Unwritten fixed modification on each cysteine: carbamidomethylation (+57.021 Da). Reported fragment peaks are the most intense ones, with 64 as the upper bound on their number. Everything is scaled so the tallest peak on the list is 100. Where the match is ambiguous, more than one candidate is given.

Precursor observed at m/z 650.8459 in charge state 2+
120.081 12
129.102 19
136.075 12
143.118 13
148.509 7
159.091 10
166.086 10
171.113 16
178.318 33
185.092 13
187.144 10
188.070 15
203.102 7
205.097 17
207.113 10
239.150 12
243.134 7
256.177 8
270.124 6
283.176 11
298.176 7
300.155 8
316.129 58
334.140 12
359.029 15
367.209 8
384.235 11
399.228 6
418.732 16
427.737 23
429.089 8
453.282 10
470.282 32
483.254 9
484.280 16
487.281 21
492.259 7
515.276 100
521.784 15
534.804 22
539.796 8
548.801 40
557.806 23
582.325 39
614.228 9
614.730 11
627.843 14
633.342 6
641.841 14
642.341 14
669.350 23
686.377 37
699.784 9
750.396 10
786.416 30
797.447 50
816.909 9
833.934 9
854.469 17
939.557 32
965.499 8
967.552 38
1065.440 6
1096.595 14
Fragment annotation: [(515.276, "b4"), (316.129, "y2-18"), (797.447, "b7"), (548.801, "b10(2+)"), (582.325, "int(PGKGLE)"), (967.552, "b9"), (939.557, "a9"), (786.416, "y7"), (669.350, "b6"), (427.737, "b8(2+)"), (487.281, "a4"), (854.469, "b8"), (205.097, "y1"), (418.732, "b8-18(2+)"), (484.280, "b9(2+)"), (171.113, "int(GL)"), (642.341, "parent-18(2+) M+1"), (1096.595, "b10"), (641.841, "parent-18(2+)"), (143.118, "int(GL-28)"), (334.140, "y2"), (239.150, "b2-17"), (384.235, "b3"), (283.176, "int(PGK)"), (453.282, "int(PGKGL)"), (159.091, "immonium W"), (256.177, "b2"), (539.796, "b10-18(2+)"), (300.155, "int(GLE)"), (367.209, "b3-17"), (243.134, "int(LE)"), (399.228, "b7(2+)")]
Rank 1: VRQMPGKGLEW, 0.99
Modifications: none; Error: +1.1 ppm; Bonds covered: 8 of 10; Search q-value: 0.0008; Neutral mass: 1299.677 Da; Residues whose order the peaks leave open: V1-R2, P5-G6

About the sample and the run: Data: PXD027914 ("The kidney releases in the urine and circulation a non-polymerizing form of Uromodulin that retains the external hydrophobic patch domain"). The biological material was derived from Homo sapiens. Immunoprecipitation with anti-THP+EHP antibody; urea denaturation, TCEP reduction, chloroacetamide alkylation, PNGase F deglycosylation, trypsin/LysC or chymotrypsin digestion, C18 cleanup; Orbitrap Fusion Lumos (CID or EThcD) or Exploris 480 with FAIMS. Sample details: method: Orbitrap Fusion Lumos, chymotrypsin digest, EThcD. Protease for the digest: chymotrypsin. The fragmentation method was HCD.